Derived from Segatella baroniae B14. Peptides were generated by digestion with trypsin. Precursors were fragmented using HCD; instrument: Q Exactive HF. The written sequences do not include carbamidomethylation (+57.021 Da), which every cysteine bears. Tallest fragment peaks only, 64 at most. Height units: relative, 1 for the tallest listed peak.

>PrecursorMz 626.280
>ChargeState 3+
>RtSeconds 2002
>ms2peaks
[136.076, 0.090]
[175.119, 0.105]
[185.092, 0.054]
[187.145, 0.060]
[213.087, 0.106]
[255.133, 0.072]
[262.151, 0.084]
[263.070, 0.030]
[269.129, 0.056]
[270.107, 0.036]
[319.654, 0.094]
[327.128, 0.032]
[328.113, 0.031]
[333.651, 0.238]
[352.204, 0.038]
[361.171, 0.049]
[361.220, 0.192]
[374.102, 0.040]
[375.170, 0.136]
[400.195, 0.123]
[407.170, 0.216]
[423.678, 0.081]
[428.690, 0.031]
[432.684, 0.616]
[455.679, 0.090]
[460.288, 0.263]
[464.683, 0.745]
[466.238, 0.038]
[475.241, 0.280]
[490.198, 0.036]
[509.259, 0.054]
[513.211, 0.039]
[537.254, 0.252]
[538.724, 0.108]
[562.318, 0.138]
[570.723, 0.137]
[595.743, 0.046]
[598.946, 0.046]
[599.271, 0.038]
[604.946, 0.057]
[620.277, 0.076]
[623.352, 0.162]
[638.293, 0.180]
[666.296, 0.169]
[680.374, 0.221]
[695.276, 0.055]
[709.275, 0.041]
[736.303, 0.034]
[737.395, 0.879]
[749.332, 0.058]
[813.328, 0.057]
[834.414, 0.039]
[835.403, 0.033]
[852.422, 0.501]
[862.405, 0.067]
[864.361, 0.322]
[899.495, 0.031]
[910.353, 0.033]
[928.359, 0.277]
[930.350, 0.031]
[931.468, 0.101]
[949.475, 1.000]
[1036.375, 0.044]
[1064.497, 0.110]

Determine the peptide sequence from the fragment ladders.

Charge 3+ and m/z 626.280 put the neutral mass of the precursor at 1875.818 Da.

y ions in order from the C-terminus, measured from water plus a proton (19.018):
y1 175.119: +156.101 = R
y2 262.151: +87.032 = S
y3 361.220: +99.069 = V
y4 460.288: +99.068 = V
y5 623.352: +163.064 = Y
y6 680.374: +57.022 = G
y7 737.395: +57.021 = G
y8 852.422: +115.027 = D
y9 949.475: +97.053 = P
y10 1064.497: +115.022 = D
MH+ - last y ion: 812.33 = a gap, left open

Reading from the N-terminal end, the b series starts at a proton (1.007):
b? 400.195: +399.188 = a gap, left open
b? 537.254: +137.059 = H
b? 666.296: +129.042 = E
b? 813.328: +147.032 = M(+15.99)
b? 928.359: +115.031 = D

Partial sequence: {399.188}HEM[Oxidation]DPDGGYVVSR.

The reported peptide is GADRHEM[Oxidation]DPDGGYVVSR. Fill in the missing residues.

399.188: GADR, 399.187 by calculation
Its calculated mass is 1875.817 Da, and the precursor gives 1875.818.

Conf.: confident, 99%
Fragment annotation:
136.076 → imm(Y)
175.119 → y1
185.092 → internal DP-CO
213.087 → internal DP
262.151 → y2
263.070 → internal M[Oxidation]D
269.129 → b5(2+)
270.107 → internal PDG
327.128 → internal PDGG
328.113 → internal DPD
333.651 → b6(2+)
361.220 → y3
400.195 → b4
407.170 → b7(2+)
455.679 → b8-H2O(2+)
460.288 → y4
464.683 → b8(2+)
466.238 → y9-H2O(2+)
475.241 → y9(2+)
509.259 → a5
513.211 → b9(2+)
537.254 → b5
570.723 → b10(2+)
604.946 → precursor-CH4SO(3+)
620.277 → precursor-H2O(3+)
623.352 → y5
666.296 → b6
680.374 → y6
709.275 → b13(2+)
737.395 → y7
749.332 → b7-CH4SO
813.328 → b7
834.414 → y8-H2O
835.403 → y8-NH3
852.422 → y8
864.361 → b8-CH4SO
910.353 → b8-H2O
928.359 → b8
931.468 → y9-H2O
949.475 → y9
1064.497 → y10